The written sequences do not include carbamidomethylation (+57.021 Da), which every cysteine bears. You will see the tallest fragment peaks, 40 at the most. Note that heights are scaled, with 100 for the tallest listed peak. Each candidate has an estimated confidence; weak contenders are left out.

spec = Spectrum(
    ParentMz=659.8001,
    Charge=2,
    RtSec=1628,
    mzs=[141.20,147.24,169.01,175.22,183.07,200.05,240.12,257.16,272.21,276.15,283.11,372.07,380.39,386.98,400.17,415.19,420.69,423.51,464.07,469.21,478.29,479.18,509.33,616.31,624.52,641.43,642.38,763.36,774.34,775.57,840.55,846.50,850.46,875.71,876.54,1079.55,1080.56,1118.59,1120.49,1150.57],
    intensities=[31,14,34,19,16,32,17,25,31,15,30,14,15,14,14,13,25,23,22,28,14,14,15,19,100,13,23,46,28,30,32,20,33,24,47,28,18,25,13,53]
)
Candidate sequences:
- APANDSPQDFEK, probability 99%
Mods: none
Elemental formula: C56H83N15O22
Matched intensity: 43%
Organism: Methylorubrum extorquens
Order not fixed by the main ion series: N4-D5, P7-D9
Assignments: a2 (141.20), y1 (147.24), b2 (169.01), b3 (240.12), y2 (276.15), y3 (423.51), b5 (469.21), y11++ (624.52), y6 (763.36), y7 (850.46), y9 (1079.55), y9 iso1 (1080.56), y10 (1150.57)

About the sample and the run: In terms of species, the sample is from Methylorubrum extorquens PA1. Recorded for this sample: strain: PA1; material: bacterial cells. Protein digestion was performed with trypsin. Fragmentation by HCD; spectra measured on Orbitrap Fusion. The fragment scans are low resolution (about ±0.5 m/z).